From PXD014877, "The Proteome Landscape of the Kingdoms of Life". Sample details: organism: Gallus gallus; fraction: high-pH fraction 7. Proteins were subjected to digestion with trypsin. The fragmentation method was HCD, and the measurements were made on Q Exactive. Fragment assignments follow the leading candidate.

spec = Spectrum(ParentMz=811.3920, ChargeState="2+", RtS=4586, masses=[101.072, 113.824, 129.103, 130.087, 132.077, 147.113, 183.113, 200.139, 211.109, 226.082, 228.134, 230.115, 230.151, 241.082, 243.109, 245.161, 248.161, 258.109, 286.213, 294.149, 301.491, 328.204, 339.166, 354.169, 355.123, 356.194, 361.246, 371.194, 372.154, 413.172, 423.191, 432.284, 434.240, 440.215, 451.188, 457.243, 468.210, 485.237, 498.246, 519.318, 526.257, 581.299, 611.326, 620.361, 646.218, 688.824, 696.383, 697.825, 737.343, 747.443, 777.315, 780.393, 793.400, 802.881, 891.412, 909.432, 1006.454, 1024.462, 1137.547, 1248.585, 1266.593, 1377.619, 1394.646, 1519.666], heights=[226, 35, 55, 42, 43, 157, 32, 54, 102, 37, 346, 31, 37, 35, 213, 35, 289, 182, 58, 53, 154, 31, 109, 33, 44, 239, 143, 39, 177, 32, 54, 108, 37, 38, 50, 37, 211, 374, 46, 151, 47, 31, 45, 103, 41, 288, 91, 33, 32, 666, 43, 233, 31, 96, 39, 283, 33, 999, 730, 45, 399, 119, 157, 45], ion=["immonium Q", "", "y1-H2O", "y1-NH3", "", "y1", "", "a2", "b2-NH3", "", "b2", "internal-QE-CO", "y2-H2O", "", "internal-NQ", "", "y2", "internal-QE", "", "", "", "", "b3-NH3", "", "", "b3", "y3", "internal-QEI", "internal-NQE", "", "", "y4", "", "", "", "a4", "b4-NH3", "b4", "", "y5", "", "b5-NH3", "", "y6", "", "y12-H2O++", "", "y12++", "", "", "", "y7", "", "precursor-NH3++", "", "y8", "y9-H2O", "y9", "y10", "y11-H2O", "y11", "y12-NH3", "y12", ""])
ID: INQEIDEC[Carbamidomethyl]TSAITK - 0.99
Precursor error: +1.8 ppm
Intensity explained: 78%
Cleavages seen: 12 of 13
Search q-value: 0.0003
Neutral mass: 1620.769 Da